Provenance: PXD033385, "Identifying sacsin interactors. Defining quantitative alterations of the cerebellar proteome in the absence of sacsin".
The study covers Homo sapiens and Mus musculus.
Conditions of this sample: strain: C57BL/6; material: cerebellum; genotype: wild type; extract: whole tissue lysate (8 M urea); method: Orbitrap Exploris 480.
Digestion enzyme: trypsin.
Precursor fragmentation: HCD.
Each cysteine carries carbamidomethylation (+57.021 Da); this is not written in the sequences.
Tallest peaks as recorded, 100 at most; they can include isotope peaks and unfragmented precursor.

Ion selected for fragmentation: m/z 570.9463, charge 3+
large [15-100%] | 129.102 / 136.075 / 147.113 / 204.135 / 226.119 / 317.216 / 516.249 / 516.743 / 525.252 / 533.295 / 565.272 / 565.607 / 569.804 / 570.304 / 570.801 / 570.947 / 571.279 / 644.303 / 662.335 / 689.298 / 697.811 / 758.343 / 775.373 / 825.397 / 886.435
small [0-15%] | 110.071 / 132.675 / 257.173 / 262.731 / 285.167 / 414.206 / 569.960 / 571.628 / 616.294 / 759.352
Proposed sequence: RQETENKYETDLGK
ID confidence: confident, 99%
Precursor mass error: -2.9 ppm
Explained intensity: 74%
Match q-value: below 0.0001
Measured neutral mass: 1709.817 Da
Marked peaks: 147.11: y(1), 204.14: y(2), 317.22: y(3), 533.30: y(5), 662.34: y(6), 825.40: y(7), 285.17: b(2), 414.21: b(3), 644.30: b(5), 758.34: b(6), 886.44: b(7), 525.25: b(8)^2, 697.81: b(11)^2, 129.10: y(1)-H2O, 516.25: b(8)-H2O^2, 516.74: b(8)-NH3^2, 689.30: b(11)-NH3^2, 257.17: a(2), 565.27: prec-NH3^3, 570.95: prec^3, 136.08: imm. Y, 565.61: prec-NH3^3+i, 571.28: prec^3+i, 759.35: b(6)+i